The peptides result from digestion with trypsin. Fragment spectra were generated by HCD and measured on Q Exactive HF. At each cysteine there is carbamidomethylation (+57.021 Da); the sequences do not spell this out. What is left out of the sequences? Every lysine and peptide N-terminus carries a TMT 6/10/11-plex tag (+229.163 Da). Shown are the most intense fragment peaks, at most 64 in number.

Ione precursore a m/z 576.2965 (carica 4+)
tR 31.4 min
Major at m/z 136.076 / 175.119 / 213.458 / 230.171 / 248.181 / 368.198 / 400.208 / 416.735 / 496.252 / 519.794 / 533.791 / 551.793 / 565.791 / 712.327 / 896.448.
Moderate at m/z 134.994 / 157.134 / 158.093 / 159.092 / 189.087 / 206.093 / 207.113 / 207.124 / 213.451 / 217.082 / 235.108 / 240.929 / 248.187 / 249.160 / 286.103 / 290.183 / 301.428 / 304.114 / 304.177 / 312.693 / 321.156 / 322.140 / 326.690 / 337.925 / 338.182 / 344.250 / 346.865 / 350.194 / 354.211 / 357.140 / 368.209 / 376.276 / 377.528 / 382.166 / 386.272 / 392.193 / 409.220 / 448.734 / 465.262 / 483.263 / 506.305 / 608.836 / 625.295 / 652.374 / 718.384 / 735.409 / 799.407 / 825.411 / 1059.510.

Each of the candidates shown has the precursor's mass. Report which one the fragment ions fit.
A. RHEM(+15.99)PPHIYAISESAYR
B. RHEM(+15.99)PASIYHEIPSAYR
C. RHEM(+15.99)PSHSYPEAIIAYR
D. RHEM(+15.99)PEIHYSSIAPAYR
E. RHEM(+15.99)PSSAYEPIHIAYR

Candidate A: RHEM(+15.99)PPHIYAISESAYR. A count of matched b and y ions gives 16 for A, 11 for B, 10 for C, 10 for D and 10 for E.

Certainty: very high
Fragment matches: 136.076 is immonium Y; 712.327 is y(6)+; 565.791 is b(7)++; 175.119 is y(1)+; 400.208 is b(4)++; 496.252 is y(4)+; 230.171 is tag ion; 321.156 is y(2)-NH3+; 825.411 is y(7)+; 448.734 is b(5)++; 158.093 is y(1)-NH3+; 1059.510 is y(9)+; 326.690 is b(3)++; 207.113 is YA-CO internal; 286.103 is SES-H2O internal; 625.295 is y(5)+; 217.082 is SE internal; 235.108 is YA internal; 735.409 is b(4)-CH4SO+; 338.182 is y(2)+; 304.114 is SES internal; 377.528 is b(7)+++; 652.374 is b(3)+; 386.272 is b(1)+; 409.220 is y(3)+; 392.193 is y(3)-NH3+; 799.407 is b(4)+; 506.305 is b(2)-NH3+; 189.087 is SE-CO internal; 322.140 is SAY internal